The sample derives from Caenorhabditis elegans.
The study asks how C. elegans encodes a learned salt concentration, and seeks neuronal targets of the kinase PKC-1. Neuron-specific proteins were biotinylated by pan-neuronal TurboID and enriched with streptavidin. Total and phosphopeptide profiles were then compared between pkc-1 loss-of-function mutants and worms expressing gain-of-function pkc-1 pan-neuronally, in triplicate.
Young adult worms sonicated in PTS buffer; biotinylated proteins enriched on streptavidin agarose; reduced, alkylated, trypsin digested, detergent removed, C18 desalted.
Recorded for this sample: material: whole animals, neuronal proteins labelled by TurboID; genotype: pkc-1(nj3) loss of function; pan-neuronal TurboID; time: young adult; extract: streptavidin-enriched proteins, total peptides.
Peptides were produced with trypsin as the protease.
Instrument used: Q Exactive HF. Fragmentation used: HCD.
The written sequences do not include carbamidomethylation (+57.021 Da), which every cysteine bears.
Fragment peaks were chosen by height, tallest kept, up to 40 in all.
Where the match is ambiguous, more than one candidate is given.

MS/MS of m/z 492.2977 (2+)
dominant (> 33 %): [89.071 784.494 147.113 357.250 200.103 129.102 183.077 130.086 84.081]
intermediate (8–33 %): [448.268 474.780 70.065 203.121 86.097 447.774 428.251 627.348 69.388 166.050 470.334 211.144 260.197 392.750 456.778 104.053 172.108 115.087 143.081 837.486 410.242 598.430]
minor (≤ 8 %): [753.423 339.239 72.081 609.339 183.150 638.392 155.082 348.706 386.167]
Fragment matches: y1 +K (147.11) | y2 +L (260.20) | y3 +P (357.25) | y4 +L (470.33) | y5 +K (598.43) | y7 +GE (784.49) | y7^2 (392.75) | y8^2 +Q (456.78) | b2 +AQ (200.10) | b4 +GE (386.17) | b6 +KL (627.35) | b8 +PL (837.49) | y1-H2O (129.10) | y1-NH3 (130.09) | y3-H2O (339.24) | y8-H2O^2 (447.77) | y8-NH3^2 (448.27) | b2-NH3 (183.08) | b6-H2O (609.34) | b8-H2O^2 (410.24) | a2 (172.11) | int(LP-CO) (183.15) | int(LP) (211.14) | int(GEKL) (428.25) | imm(P) (70.07) | imm(K-NH3) (84.08) | imm(L/I) (86.10)
Possible peptides: {"AQGEKLPLK": "99%"}
Modified residues: none
Molecular formula: C44H78N12O13
Calculated mass: 982.5811 Da
Precursor error: -0.3 ppm
Intensity explained: 76%
Cleavages seen: 7 of 8
Source protein: Methylcrotonoyl-CoA carboxylase subunit alpha, mitochondrial (mccc-1, O45430)
Location: 333-341
Species: Caenorhabditis elegans
Observed mass: 982.581 Da
Cleavage: one end was not made by the enzyme
Order not fixed by the main ion series: G3-E4